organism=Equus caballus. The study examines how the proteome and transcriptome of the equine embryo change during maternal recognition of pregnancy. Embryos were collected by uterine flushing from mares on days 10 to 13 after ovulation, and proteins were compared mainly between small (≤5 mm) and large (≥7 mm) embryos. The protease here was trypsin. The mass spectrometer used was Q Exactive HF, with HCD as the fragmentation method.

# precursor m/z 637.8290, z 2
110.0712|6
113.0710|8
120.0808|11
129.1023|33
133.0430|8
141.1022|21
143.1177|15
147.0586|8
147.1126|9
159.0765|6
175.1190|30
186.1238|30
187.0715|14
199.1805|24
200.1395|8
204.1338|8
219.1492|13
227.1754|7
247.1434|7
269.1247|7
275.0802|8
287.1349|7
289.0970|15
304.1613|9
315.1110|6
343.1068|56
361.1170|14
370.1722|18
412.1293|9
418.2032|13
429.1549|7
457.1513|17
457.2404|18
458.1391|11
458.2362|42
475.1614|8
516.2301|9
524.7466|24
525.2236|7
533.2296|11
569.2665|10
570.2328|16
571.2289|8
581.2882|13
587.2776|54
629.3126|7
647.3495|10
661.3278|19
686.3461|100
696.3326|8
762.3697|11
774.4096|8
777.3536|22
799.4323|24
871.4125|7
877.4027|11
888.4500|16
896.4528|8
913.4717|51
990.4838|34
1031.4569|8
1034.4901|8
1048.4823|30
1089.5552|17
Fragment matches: 133.0430 -> imm. C(cam), 175.1190 -> y1, 199.1805 -> a2, 227.1754 -> b2, 287.1349 -> y2-NH3, 304.1613 -> y2, 418.2032 -> y3, 516.2301 -> y8-NH3^2, 524.7466 -> y8^2, 533.2296 -> y4, 581.2882 -> y9^2, 629.3126 -> parent-NH3^2, 661.3278 -> y5, 774.4096 -> y6, 888.4500 -> y7, 1031.4569 -> y8-NH3, 1048.4823 -> y8
Candidate: IIC[Carbamidomethyl]NIKDNER
Reliability: 0.99
PTMs: carbamidomethylation on C3; Formula: C52H91N17O18S; Calculated mass: 1273.6449 Da; Error: -1.1 ppm; Backbone bonds with an ion: 9 of 9; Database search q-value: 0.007; Order not shown by the fragments: none